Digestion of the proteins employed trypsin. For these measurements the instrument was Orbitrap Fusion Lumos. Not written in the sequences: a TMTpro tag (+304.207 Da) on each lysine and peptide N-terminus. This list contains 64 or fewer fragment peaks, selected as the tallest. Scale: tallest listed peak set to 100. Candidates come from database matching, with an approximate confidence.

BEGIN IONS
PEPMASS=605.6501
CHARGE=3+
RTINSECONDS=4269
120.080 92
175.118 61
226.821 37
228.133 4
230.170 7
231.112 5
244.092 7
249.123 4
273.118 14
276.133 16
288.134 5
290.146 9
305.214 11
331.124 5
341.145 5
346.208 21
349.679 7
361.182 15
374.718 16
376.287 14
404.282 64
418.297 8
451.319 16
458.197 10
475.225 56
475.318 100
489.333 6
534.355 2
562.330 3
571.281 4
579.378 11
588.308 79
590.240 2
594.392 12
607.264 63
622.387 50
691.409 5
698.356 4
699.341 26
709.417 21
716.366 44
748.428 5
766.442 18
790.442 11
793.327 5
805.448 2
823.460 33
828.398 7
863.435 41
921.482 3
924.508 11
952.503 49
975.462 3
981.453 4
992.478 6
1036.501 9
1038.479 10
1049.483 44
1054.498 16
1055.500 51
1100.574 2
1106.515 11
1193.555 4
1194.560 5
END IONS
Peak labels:
175.12: y1 +R
290.15: y2 +D
361.18: y3 +A
475.23: y4 +N
588.31: y5 +L
716.37: y6 +Q
863.44: y7 +F
992.48: y8 +E
1106.52: y10 +GG
1193.56: y11 +S
404.28: b1 +V
475.32: b2 +A
622.39: b3 +F
709.42: b4 +S
766.44: b5 +G
823.46: b6 +G
952.50: b7 +E
273.12: y2-NH3
458.20: y4-NH3
571.28: y5-NH3
698.36: y6-H2O
699.34: y6-NH3
349.68: y6-H2O++
691.41: b4-H2O
748.43: b5-H2O
805.45: b6-H2O
376.29: a1
594.39: a3
924.51: a7
228.13: internal-LN
244.09: internal-GGE
276.13: internal-FQ
331.12: internal-SGGE
120.08: immonium F
305.21: cleaved tag
1194.56: y11 isotope
Sequences that fit:
* VAFSGGEFQLNADR - 99%
Formula: C74[13C]7H124N20[15N]2O25
Monoisotopic mass: 1813.9284 Da
Intensity explained: 71%
Bond coverage: 13 of 13